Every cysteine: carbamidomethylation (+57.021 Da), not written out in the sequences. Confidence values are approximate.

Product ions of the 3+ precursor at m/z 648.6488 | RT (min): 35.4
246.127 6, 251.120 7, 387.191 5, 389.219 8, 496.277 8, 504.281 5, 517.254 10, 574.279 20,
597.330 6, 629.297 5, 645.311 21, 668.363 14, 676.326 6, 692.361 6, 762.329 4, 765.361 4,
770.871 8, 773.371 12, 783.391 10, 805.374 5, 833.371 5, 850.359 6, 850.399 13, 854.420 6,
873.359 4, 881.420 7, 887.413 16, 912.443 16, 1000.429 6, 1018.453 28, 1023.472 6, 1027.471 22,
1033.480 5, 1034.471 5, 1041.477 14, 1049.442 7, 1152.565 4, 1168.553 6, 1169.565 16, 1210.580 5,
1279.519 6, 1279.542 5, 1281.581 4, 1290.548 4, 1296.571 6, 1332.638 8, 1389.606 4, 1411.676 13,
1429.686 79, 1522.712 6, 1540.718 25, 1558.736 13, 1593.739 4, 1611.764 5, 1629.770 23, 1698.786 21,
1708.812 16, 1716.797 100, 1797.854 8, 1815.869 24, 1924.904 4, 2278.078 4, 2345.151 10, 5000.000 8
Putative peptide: GAVSAEPYKEEDATSYVK [high]
Mods: none; Chemical formula: C85H130N20O32; Monoisotopic mass: 1942.9160 Da; Precursor mass error: +4.4 ppm; Share of listed intensity explained: 58%; Order not shown by the fragments: G1-A2, S15-K18
Interpreted peaks: 1716.797 is y15 | 1429.686 is y12 | 1540.718 is y13-H2O | 1815.869 is y16 | 1629.770 is y14 | 1698.786 is y15-H2O | 912.443 is y8 | 1169.565 is y10 | 668.363 is y6 | 1041.477 is y9 | 1411.676 is y12-H2O | 1558.736 is y13 | 850.399 is y15-NH3++ | 783.391 is y7 | 1797.854 is y16-H2O | 770.871 is y13-H2O++ | 496.277 is y4 | 389.219 is int PYK | 1332.638 is y11 | 1023.472 is y9-H2O | 597.330 is y5 | 1611.764 is y14-H2O | 387.191 is int KEE | 762.329 is int PYKEED

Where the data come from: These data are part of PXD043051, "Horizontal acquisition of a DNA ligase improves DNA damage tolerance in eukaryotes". The biological source of the sample is Adineta vaga. Recorded for this sample: material: whole animal soluble protein extract. Proteins were subjected to digestion with trypsin. The mass spectrometer used for acquisition was timsTOF Pro.